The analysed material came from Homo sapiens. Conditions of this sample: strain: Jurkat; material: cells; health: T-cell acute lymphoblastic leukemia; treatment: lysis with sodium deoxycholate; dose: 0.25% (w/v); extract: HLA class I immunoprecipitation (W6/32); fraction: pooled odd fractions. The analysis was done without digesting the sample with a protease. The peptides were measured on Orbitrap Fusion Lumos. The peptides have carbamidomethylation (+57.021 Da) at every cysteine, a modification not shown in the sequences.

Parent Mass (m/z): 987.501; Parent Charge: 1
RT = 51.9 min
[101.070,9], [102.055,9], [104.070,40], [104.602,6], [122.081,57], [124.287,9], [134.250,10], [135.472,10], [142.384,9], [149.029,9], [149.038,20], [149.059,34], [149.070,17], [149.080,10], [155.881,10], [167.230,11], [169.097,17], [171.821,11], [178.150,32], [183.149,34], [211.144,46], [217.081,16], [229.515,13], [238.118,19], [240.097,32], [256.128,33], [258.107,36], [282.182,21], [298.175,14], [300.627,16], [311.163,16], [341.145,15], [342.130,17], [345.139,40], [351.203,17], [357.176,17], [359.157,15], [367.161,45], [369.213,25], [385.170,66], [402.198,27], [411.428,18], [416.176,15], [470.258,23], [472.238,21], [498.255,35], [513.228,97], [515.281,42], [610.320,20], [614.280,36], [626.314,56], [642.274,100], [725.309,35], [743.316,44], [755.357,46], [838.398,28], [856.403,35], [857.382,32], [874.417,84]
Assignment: IPASEQETL, probability 0.99
Modified residues: none | Molecular formula: C42H70N10O17 | Monoisotopic mass: 986.4920 Da | Bonds covered: 8 of 8 | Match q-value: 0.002 | Protein match: E3 ubiquitin-protein ligase Mdm2 (MDM2, Q00987) | Residues: 19-27 | Species: Homo sapiens | Order not fixed by the main ion series: none
Peak assignments:
[101.070,9] <imm Q>, [102.055,9] <imm E>, [104.070,40] <?>, [104.602,6] <?>, [122.081,57] <?>, [124.287,9] <?>, [134.250,10] <?>, [135.472,10] <?>, [142.384,9] <?>, [149.029,9] <?>, [149.038,20] <?>, [149.059,34] <?>, [149.070,17] <?>, [149.080,10] <?>, [155.881,10] <?>, [167.230,11] <?>, [169.097,17] <?>, [171.821,11] <?>, [178.150,32] <?>, [183.149,34] <a2>, [211.144,46] <b2>, [217.081,16] <?>, [229.515,13] <?>, [238.118,19] <internal PAS-H2O>, [240.097,32] <?>, [256.128,33] <internal PAS>, [258.107,36] <?>, [282.182,21] <b3>, [298.175,14] <?>, [300.627,16] <?>, [311.163,16] <?>, [341.145,15] <internal QET-H2O>, [342.130,17] <?>, [345.139,40] <internal SEQ>, [351.203,17] <b4-H2O>, [357.176,17] <?>, [359.157,15] <internal QET>, [367.161,45] <?>, [369.213,25] <b4>, [385.170,66] <internal PASE>, [402.198,27] <?>, [411.428,18] <?>, [416.176,15] <internal ASEQ>, [470.258,23] <a5>, [472.238,21] <y4-H2O>, [498.255,35] <b5>, [513.228,97] <internal PASEQ>, [515.281,42] <?>, [610.320,20] <?>, [614.280,36] <?>, [626.314,56] <b6>, [642.274,100] <internal PASEQE>, [725.309,35] <?>, [743.316,44] <?>, [755.357,46] <b7>, [838.398,28] <b8-H2O>, [856.403,35] <b8>, [857.382,32] <y8-NH3>, [874.417,84] <y8>